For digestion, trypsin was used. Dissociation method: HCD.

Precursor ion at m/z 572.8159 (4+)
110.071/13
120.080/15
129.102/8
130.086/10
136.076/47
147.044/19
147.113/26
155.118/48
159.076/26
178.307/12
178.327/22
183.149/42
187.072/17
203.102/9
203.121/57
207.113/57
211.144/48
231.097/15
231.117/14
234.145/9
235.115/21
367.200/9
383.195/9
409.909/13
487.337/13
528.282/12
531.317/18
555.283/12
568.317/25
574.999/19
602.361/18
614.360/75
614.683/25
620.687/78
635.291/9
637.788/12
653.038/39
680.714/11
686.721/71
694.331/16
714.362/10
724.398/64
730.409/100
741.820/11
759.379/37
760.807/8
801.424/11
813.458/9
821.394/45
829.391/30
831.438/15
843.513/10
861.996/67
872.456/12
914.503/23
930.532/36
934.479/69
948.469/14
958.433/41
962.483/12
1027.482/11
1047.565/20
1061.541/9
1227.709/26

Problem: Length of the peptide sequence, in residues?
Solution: It contains 21 residues.

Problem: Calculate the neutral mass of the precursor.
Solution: 2287.234 Da, i.e. (m/z − 1.00728) × 4.

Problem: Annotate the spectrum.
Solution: 110.07 [imm H], 129.10 [y1-18], 130.09 [y1-17], 147.11 [y1], 159.08 [internal DA-28], 183.15 [internal LP-28], 187.07 [internal DA], 203.12 [a2], 211.14 [internal LP], 231.12 [b2], 383.20 [internal PDVA], 409.91 [y11^3], 487.34 [y4], 568.32 [p-18^4], 575.00 [y16^3], 602.36 [y5], 614.36 [y11^2], 620.69 [y17^3], 653.04 [y18^3], 686.72 [y19^3], 714.36 [b14-18^2], 730.41 [y6], 813.46 [y15^2], 843.51 [y7], 862.00 [y16^2], 930.53 [y8], 948.47 [b9], 1061.54 [b10], 1227.71 [y11]

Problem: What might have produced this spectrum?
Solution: VMTPHPDVALPSLSIQDALRK (confident, 99%)

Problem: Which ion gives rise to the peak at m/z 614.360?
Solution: You are looking at y11^2 at m/z 614.360, which corresponds to the last 11 residues (PSLSIQDALRK), charge 2+.

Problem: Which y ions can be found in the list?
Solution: y1, y4, y5, y6, y7, y8, y11, y15, y16, y17, y18 and y19.

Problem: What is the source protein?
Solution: Uncharacterized protein (FGENESH: predicted gene_5.106, A0A0K3CDS1, Rhodotorula toruloides), residues 1142 to 1162; number of other genes with the same peptide: 3.

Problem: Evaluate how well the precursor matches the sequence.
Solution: Error in ppm: -0.6 (calculated m/z 572.8162).